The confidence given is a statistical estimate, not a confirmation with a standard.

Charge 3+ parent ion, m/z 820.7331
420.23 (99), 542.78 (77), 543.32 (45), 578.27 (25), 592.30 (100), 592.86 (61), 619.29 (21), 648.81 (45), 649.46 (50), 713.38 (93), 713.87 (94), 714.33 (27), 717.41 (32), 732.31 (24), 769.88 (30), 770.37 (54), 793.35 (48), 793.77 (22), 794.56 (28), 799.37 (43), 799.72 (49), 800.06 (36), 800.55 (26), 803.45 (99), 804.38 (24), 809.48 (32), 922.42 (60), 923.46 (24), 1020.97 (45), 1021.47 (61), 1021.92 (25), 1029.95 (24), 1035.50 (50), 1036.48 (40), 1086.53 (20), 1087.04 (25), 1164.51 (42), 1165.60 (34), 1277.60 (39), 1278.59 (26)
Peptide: [TMTpro]-DPTVHDDVLELEM[Oxidation]DELNR - near certain, 99%
Modifications: a TMTpro tag on the N-terminus and oxidation on M13
Bond coverage: 10 of 17
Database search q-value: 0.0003
Source protein: DNA-dependent protein kinase catalytic subunit (PRKDC, P78527)
Residues: 2073-2090
Organism: Homo sapiens
Measured neutral mass: 2459.177 Da
Fragment matches:
793.35  y6
922.42  y7
1035.50  y8
1164.51  y9
1277.60  y10
1021.47  y17++
420.23  b1
717.41  b4
542.78  b7++
592.30  b8++
713.38  b10++
770.37  b11++
1029.95  b15++
1086.53  b16++
648.81  b9++ or y16+++
923.46  y7 13C
1036.48  y8 13C
1165.60  y9 13C
1278.59  y10 13C

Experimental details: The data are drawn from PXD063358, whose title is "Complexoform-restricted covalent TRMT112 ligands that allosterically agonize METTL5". The sample was sourced from Homo sapiens. Sample details: strain: Ramos; material: cells; extract: streptavidin enrichment of probe-labelled proteins (protein-directed ABPP); method: TMT multiplex, MS3, Orbitrap; multiplexed conditions: DMSO or competitors FWG-1A, FWG-1B, FWG-2A, FWG-2B (50 µM, 3 h) followed by alkyne probes FWG-3A, FWG-3B, FWG-4A, FWG-4B (10 µM, 1 h); fraction: 03. Digestion: trypsin. The fragmentation method was CID. Low-resolution MS/MS; allow 0.5 m/z on fragment masses.